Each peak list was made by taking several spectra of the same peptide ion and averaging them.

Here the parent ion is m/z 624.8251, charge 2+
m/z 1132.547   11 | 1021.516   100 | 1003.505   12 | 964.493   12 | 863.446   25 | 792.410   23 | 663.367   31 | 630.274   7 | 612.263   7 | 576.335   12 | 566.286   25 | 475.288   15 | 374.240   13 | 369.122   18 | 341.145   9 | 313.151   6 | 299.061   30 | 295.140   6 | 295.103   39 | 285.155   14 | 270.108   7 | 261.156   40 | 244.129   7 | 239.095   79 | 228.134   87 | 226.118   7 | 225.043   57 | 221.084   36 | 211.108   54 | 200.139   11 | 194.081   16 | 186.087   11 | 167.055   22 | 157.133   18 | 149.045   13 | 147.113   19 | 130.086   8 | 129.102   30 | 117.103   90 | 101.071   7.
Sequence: VQGTAESTTINK, 99%
Modifications: none
Calculated monoisotopic mass: 1247.6357 Da
Stretches of unproven order: V1-Q2
Ion assignments: Imm-Q (101.071); y1-H2O (129.102); y1-NH3 (130.086); y1 (147.113); internal-QG (186.087); a2 (200.139); b2-NH3 (211.108); b2 (228.134); y2-NH3 (244.129); y2 (261.156); b3 (285.155); y3 (374.240); y4 (475.288); y11-H2O 2+ (566.286); y5 (576.335); y6 (663.367); y7 (792.410); y8 (863.446); y9 (964.493); y10-H2O (1003.505); y10 (1021.516); y11-NH3 (1132.547)

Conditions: organism=Escherichia coli. Peptides were fragmented with HCD.